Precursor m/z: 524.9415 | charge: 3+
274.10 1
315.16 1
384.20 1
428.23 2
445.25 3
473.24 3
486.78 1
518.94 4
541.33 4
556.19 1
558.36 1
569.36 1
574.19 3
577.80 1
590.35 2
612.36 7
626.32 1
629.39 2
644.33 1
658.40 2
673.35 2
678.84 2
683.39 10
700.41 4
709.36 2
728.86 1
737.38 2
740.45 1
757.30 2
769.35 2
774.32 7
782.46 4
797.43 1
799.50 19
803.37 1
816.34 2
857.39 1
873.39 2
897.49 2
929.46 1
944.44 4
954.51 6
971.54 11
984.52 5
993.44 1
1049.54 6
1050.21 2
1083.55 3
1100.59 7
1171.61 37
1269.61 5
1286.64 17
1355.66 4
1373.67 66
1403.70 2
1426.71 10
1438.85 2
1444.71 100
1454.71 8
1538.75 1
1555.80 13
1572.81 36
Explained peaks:
- y_5, 629.39
- y_6 +A, 700.41
- y_7 +V, 799.50
- y_9 +GD, 971.54
- y_10 +E, 1100.59
- y_11 +A, 1171.61
- y_12 +D, 1286.64
- y_13 +S, 1373.67
- y_14 +A, 1444.71
- b_5, 473.24
- b_8 +EGD, 774.32
- b_9 +V, 873.39
- b_10 +A, 944.44
- y_3-NH3, 428.23
- y_4-NH3, 541.33
- y_5-NH3, 612.36
- y_6-NH3, 683.39
- y_7-NH3, 782.46
- y_8-NH3, 897.49
- y_9-NH3, 954.51
- y_10-NH3, 1083.55
- y_11-NH3²⁺, 577.80
- y_12-NH3, 1269.61
- y_13-H2O, 1355.66
- y_13-NH3²⁺, 678.84
- y_14-H2O, 1426.71
- b_8-NH3, 757.30
- p-H2O³⁺, 518.94
- p, 1572.81
- ASD internal, 274.10
Best hit: KASDAEGDVAALNRR
Probability: 99%
Formula: C63H109N23O24 | Calculated mass: 1571.8016 Da | Mass error: +0.7 ppm | Matched intensity: 83% | Bonds covered: 9 of 14 | Source protein: Isoform 2 of Tropomyosin alpha-4 chain (TPM4, P67936-2) | Precursor neutral mass: 1571.803 Da | Residues whose order the peaks leave open: G7-D8, A11-R15

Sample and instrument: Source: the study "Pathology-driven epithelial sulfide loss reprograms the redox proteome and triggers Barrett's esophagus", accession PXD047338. Organism of origin: Homo sapiens. Experimental condition: material: esophageal biopsy. Protease for the digest: trypsin. Instrument = timsTOF Pro 2.